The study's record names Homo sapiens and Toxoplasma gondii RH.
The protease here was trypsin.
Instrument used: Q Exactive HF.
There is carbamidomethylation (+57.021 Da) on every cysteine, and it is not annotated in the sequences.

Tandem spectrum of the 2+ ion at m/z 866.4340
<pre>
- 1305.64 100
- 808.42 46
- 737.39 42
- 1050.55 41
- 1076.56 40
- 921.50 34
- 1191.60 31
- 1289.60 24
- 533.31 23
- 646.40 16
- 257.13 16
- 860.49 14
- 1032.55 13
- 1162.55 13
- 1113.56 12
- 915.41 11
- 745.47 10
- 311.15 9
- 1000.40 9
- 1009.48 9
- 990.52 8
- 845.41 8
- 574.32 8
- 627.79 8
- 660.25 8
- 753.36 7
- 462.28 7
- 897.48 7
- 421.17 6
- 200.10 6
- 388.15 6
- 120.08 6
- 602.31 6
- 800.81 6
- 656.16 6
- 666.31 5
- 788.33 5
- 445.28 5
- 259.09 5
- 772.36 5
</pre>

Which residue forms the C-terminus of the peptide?
It is lysine (K).

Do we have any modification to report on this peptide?
No modifications to list.

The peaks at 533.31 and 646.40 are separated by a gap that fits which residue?
It works out to 113.09, which fits leucine or isoleucine (L/I) (residue mass 113.08).

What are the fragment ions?
462.28 is y4 | 533.31 is y5 +A | 646.40 is y6 +I | 745.47 is y7 +V | 860.49 is y8 +D | 1076.56 is y10 +SE | 1191.60 is y11 +D | 1305.64 is y12 +N | 200.10 is b2 +AQ | 257.13 is b3 +G

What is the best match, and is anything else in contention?
AQGAVNDSEDVIAAMIK (near certain)

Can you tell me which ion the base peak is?
The peak at m/z 1305.64 is the ion y12, which here means the last 12 residues (NDSEDVIAAMIK), charge 1+.